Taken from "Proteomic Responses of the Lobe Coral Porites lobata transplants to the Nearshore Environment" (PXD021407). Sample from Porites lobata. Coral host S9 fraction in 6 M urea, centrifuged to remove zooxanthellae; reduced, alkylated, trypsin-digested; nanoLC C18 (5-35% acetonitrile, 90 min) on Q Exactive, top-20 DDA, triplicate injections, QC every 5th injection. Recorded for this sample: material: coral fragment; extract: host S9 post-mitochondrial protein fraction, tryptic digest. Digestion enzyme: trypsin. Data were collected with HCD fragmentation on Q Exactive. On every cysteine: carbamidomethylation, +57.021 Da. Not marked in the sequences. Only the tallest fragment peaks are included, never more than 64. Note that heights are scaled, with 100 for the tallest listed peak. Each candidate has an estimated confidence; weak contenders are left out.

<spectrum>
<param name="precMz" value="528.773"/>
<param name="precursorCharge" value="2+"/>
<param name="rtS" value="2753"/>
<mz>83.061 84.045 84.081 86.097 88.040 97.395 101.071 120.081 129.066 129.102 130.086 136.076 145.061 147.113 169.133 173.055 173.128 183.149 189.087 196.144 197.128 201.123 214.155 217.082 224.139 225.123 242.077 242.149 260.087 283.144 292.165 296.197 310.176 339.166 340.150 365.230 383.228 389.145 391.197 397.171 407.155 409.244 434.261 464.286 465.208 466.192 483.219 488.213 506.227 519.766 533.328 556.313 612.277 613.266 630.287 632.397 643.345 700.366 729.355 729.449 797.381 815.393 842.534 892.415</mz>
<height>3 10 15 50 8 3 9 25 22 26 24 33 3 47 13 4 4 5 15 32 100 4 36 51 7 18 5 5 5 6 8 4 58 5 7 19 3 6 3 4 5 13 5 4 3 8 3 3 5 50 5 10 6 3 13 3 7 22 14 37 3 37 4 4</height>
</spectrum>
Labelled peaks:
- 147.113: y1
- 310.176: y2
- 409.244: y3
- 556.313: y4
- 643.345: y5
- 700.366: y6
- 815.393: y7
- 242.149: b2
- 129.102: y1-H2O
- 130.086: y1-NH3
- 292.165: y2-H2O
- 797.381: y7-H2O
- 224.139: b2-H2O
- 225.123: b2-NH3
- 339.166: b3-H2O
- 340.150: b3-NH3
- 397.171: b4-NH3
- 483.219: b5-H2O
- 630.287: b6-H2O
- 729.355: b7-H2O
- 892.415: b8-H2O
- 101.071: a1
- 214.155: a2
- 519.766: precursor-H2O²⁺
- 145.061: int(GS)
- 173.055: int(DG)
- 242.077: int(DGS-H2O)
- 260.087: int(DGS)
- 391.197: int(GSFV)
- 407.155: int(DGSF)
- 84.045: imm(Q-NH3)
- 84.081: imm(K-NH3)
- 86.097: imm(L/I)
- 88.040: imm(D)
- 120.081: imm(F)
- 136.076: imm(Y)
Top candidate: QIDGSFVYK [confident]
Modifications: none | Formula: C49H73N11O15 | Theoretical neutral mass: 1055.5288 Da | Explained intensity: 62% | Protein match: Rab GDP dissociation inhibitor (PLOB_00019207, A0ABN8RGQ6) | Protein positions: 104-112 | Taxon: Porites lobata